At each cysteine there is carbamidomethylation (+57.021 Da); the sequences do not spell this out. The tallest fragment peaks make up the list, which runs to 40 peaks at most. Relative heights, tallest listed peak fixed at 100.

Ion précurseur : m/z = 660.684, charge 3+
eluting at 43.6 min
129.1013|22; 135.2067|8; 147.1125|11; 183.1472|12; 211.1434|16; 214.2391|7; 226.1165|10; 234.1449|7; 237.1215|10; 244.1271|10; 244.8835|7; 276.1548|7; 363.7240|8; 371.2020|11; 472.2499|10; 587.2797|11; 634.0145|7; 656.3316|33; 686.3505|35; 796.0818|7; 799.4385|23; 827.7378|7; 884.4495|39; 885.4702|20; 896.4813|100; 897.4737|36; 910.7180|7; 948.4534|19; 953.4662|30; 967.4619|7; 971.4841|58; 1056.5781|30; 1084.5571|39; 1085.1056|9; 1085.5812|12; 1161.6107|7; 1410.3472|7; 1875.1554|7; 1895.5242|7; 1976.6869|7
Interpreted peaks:
129.1013	y1-H2O+
147.1125	y1+
183.1472	internal-LP-CO
211.1434	internal-LP
234.1449	y2+
371.2020	y3+
472.2499	y4+
587.2797	y5+
656.3316	b5+
686.3505	y6+
799.4385	y7+
884.4495	b7+
896.4813	y8+
953.4662	b8-H2O+
971.4841	b8+
1084.5571	b9+
Top candidate: (ac)-LRETNLDSLPLVDTHSK (0.99)
PTMs: acetylation on the N-terminus
Monoisotopic mass: 1979.0324 Da
Cleavages seen: 11 of 16
Source protein: Vimentin (VIM, P08670)
Protein positions: 423-439
Taxon: Homo sapiens

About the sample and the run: Derived from Homo sapiens. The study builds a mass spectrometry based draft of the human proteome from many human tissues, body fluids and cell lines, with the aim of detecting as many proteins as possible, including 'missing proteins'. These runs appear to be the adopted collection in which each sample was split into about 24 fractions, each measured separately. The fragments were produced by HCD.